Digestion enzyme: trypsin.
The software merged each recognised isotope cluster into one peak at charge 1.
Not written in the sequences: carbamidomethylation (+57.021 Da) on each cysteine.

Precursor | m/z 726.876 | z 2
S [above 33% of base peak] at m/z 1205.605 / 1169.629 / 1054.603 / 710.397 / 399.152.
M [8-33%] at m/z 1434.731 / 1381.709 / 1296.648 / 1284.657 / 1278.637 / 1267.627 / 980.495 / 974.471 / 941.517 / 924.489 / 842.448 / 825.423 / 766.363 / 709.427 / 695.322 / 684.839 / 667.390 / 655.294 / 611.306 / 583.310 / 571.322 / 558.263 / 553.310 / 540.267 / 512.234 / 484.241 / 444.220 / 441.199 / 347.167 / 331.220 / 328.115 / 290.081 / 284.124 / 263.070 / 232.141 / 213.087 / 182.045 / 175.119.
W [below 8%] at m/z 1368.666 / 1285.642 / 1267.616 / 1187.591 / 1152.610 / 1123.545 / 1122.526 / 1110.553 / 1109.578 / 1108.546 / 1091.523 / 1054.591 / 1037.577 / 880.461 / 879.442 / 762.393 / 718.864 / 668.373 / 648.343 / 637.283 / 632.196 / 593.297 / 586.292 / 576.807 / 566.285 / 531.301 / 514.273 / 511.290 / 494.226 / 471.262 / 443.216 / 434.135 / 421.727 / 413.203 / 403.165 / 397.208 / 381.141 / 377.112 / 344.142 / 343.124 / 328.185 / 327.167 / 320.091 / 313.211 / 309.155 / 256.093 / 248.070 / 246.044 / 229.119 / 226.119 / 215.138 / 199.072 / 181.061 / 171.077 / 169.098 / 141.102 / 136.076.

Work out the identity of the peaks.
y1 +R = 175.119, y2 +R = 331.220, y4 +AE = 531.301, y7 +DPV = 842.448, y7 2+ = 421.727, y8 +V = 941.517, y8 2+ = 471.262, y9 +L = 1054.603, y10 +D = 1169.629, y11 +D = 1284.657, y12 +P = 1381.709, b2 +AP = 169.098, b3 +D = 284.124, b4 +D = 399.152, b5 +L = 512.234, b6 +V = 611.306, b11 = 1122.526, b12 +R = 1278.637, y2-H2O = 313.211, y4-NH3 = 514.273, y6-NH3 = 710.397, y7-NH3 = 825.423, y8-NH3 = 924.489, y9-NH3 = 1037.577, y10-NH3 = 1152.610, y10-NH3 2+ = 576.807, y11-NH3 = 1267.627, b4-H2O = 381.141, b5-H2O = 494.226, b6-H2O = 593.297, a2 = 141.102, a5 = 484.241, a6 = 583.310, internal-PD = 213.087, internal-DL = 229.119, internal-PDD = 328.115, internal-DLV = 328.185, internal-PVAE = 397.208, internal-PDDL = 441.199, internal-DDLV = 443.216, internal-PDDLV = 540.267, internal-PVAER = 553.310, internal-PDDLVD = 655.294

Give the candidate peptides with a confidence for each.
APDDLVDPVAERR [almost certain]

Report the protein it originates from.
Moesin/ezrin/radixin homolog 1 (LOC113501302, A0A7E5WBV4, Trichoplusia ni), residues 514 to 526.

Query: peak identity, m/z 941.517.
m/z 941.517 is assigned as y8, that is, the last 8 residues (VDPVAERR), charge 1+.

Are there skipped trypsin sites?
missed=1; after R12.